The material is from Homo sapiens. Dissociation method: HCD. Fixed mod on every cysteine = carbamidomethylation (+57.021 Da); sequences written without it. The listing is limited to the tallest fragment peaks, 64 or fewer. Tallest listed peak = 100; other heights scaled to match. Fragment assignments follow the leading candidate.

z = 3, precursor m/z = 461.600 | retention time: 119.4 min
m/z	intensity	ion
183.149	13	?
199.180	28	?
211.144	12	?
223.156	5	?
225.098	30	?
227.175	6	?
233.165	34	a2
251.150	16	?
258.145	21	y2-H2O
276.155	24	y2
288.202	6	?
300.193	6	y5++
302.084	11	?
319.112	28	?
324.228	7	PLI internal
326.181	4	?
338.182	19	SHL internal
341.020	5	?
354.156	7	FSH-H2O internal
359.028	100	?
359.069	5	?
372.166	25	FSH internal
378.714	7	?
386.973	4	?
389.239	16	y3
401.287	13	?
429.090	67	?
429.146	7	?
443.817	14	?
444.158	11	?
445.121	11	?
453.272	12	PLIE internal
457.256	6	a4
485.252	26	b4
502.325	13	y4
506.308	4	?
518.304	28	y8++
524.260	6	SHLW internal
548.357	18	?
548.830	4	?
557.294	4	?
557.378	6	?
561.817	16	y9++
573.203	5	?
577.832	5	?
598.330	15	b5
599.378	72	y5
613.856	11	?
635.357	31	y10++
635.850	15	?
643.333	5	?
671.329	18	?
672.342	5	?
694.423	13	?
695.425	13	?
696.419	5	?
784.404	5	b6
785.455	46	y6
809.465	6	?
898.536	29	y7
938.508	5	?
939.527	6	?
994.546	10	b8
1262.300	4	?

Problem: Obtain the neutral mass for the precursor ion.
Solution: 1381.778 Da, obtained as 3 × (m/z − 1.00728).

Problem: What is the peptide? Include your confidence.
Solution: LFSHLWPLIEK - near certain, 99%

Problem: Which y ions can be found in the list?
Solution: y2, y3, y4, y5, y6, y7, y8, y9 and y10.

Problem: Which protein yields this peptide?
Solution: Isoamyl acetate-hydrolyzing esterase 1 homolog (IAH1, Q2TAA2), residues 208 to 218.